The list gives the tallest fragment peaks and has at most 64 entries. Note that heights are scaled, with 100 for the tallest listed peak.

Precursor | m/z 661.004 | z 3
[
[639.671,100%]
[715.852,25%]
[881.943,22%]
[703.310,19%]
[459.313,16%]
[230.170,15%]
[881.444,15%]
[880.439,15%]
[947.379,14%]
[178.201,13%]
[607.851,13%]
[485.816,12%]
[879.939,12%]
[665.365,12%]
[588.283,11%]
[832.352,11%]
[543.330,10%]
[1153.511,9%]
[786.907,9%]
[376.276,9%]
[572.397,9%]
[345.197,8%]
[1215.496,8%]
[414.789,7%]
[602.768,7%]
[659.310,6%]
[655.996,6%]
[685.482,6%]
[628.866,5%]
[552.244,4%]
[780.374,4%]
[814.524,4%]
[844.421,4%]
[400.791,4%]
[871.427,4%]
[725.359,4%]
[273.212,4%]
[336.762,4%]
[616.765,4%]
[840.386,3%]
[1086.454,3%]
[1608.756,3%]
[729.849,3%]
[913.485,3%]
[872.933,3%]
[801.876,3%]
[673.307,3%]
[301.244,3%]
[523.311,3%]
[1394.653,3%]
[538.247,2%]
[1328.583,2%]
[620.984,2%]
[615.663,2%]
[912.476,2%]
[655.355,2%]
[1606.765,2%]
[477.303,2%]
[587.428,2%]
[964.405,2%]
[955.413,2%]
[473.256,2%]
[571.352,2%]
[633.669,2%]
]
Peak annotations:
376.276: y1
523.311: y2
345.197: b1
473.256: b2
588.283: b3
703.310: b4
832.352: b5
947.379: b6
552.244: b7 2+
616.765: b8 2+
673.307: b9 2+
729.849: b10 2+
459.313: y2-CH4SO
572.397: y3-CH4SO
685.482: y4-CH4SO
814.524: y5-CH4SO
1086.454: b7-NH3
1215.496: b8-NH3
1328.583: b9-NH3
639.671: parent-CH4SO 3+
230.170: whole tag
Best hit: [+229.1629]-DQDDEDRELIM[+15.9949]K[+229.1629]
How sure: 99%
Modified residues: a TMT 6/10/11-plex tag on the N-terminus, oxidation on M11 and a TMT 6/10/11-plex tag on K12; Formula: C76[13C]8H139N19[15N]2O31S; Monoisotopic mass: 1979.9876 Da; Share of listed intensity explained: 48%; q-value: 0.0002; Protein: Ribosome quality control complex subunit NEMF (Nemf, Q8CCP0); Organism: Mus musculus; Observed mass: 1979.990 Da; Order taken from the database: none

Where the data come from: Source species: Mus musculus. The sample: run type: fraction series; material: liver; genotype: Hlcs floxed; time: 24 h fasted; tmt mix: eGFP-injected control and iCre-injected Hlcs liver knockout; fraction: 6. Proteins were digested with trypsin. Data were collected with HCD fragmentation on Orbitrap Fusion Lumos.